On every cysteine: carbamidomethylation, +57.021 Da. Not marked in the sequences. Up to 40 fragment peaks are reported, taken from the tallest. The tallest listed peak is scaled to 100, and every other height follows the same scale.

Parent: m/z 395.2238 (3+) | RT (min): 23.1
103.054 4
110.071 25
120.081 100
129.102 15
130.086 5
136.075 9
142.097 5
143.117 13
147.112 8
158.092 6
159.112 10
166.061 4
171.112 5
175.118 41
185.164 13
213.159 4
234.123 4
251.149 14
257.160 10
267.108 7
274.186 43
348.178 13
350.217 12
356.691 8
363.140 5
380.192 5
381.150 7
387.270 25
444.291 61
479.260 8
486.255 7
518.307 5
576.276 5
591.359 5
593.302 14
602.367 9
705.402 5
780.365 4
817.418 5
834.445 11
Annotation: imm F = 120.081; y4 = 444.291; y2 = 274.186; y1 = 175.118; y3 = 387.270; imm H = 110.071; b5 = 593.302; LH internal = 251.149; a2 = 185.164; GI-CO internal = 143.117; b3 = 350.217; y7 = 834.445; y2-NH3 = 257.160; b4 = 479.260; y8^2+ = 486.255; HE internal = 267.108; HEN internal = 381.150; y1-NH3 = 158.092; y6 = 705.402; GI internal = 171.112; HEN-H2O internal = 363.140; y5 = 591.359; y7-NH3 = 817.418; b5-NH3 = 576.276; LHE internal = 380.192; b2 = 213.159; b7-NH3 = 780.365
Putative peptide: VLHENFGIVR
Confidence in the match: almost certain
Runners-up: none
Mods: none
Precursor error: -1.2 ppm
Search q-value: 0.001
Precursor neutral mass: 1182.650 Da
Residues whose order the peaks leave open: V1-L2

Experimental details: Conditions of this sample: organism: Homo sapiens; material: ancient dental calculus; protein fraction: insoluble (GuHCl). Proteolytic enzyme: trypsin.